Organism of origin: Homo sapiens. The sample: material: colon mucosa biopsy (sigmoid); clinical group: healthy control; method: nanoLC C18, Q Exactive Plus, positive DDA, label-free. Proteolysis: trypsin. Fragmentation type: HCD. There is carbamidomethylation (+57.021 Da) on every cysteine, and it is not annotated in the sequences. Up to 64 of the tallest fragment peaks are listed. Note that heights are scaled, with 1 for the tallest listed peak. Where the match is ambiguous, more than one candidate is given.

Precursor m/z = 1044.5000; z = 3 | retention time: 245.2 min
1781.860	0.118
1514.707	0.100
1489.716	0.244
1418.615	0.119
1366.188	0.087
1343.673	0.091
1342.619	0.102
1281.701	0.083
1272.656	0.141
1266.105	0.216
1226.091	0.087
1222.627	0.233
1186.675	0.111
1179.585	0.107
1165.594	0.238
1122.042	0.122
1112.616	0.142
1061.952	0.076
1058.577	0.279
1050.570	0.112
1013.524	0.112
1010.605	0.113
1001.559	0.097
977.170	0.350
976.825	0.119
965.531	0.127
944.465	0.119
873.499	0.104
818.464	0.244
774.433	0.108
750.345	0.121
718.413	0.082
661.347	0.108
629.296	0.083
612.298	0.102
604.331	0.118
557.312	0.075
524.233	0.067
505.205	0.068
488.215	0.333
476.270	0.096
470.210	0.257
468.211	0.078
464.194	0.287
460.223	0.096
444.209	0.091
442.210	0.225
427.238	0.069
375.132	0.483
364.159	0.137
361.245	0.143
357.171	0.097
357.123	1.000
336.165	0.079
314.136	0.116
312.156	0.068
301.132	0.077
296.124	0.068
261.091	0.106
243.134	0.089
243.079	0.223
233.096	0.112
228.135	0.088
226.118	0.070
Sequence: EMNLIATDPEHVYQFDDFFTLQDTLK as its M+1 isotope
Confidence: 90%
Annotation: 361.25: y3 | 476.27: y4 | 604.33: y5 | 818.46: y7 | 965.53: y8 | 1112.62: y9 | 1489.72: y12 | 1122.04: y18 2+ | 261.09: b2 | 375.13: b3 | 488.22: b4 | 243.08: b2-H2O | 357.12: b3-H2O | 470.21: b4-H2O | 233.10: a2 | 460.22: a4 | 296.12: internal-TDP-H2O | 314.14: internal-TDP | 364.16: internal-PEH